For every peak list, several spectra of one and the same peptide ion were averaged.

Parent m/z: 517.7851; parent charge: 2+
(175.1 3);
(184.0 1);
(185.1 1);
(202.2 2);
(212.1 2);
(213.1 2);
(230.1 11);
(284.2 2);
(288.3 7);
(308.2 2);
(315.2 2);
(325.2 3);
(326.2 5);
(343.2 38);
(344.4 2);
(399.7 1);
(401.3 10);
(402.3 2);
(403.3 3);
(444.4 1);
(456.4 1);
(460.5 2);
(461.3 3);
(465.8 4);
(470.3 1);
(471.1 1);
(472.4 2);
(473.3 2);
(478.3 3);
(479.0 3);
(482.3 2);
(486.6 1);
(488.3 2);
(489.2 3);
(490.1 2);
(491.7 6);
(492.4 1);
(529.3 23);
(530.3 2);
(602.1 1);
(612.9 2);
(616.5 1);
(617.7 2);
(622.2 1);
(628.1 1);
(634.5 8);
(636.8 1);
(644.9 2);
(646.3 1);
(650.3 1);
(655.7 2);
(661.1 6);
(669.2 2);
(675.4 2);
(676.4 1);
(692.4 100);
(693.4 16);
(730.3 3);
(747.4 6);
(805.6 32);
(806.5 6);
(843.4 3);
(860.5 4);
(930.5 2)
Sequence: NDIYQLLR (0.99)
Calculated monoisotopic mass: 1033.5556 Da | Share of listed intensity explained: 78% | Taxon: Escherichia coli | Residues the ladder does not order: N1-D2
Assigned peaks: y1 175.1; a2 202.2; b2 230.1; y2 288.3; a3 315.2; b3-18 325.2; b3-17 326.2; b3 343.2; y3 401.3; y3 M+1 402.3; y6(2+) 403.3; a4 478.3; b4-18 488.3; b4-17 489.2; y4 529.3; y4 M+1 530.3; y5 692.4; y5 M+1 693.4; b6-17 730.3; b6 747.4; y6 805.6; y6 M+1 806.5; b7-17 843.4; b7 860.5

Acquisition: The analysed material came from Escherichia coli. Method used for fragmentation: CID. Expect fragment mass errors of up to 0.5 m/z.